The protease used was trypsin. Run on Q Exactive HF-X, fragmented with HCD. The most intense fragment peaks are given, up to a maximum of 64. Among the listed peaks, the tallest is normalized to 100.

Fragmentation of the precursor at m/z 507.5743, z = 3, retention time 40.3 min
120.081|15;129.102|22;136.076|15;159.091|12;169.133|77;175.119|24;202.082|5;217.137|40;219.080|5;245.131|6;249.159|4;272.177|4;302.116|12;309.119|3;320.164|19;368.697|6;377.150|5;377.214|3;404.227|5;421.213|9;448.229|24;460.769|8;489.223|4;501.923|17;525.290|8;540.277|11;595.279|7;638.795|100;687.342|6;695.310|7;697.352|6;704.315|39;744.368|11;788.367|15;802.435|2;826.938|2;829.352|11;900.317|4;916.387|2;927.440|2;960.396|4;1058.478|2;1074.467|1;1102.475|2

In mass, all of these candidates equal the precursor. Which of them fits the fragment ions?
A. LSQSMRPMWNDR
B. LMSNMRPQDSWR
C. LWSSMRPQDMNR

B, namely LMSNMRPQDSWR. The b and y ion matches total 2 for A, 7 for B and 2 for C.

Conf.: 99%
Ion assignments: y_1+ at 175.119; y_3+ at 448.229; y_6+ at 788.367; y_9++ at 595.279; y_10++ at 638.795; y_11++ at 704.315; b_2+ at 245.131; y_7-NH3+ at 927.440; y_8-NH3+ at 1058.478; y_11-H2O++ at 695.310; a_2+ at 217.137; internal-SN at 202.082; internal-MS at 219.080; internal-SNMR at 489.223; imm. W at 159.091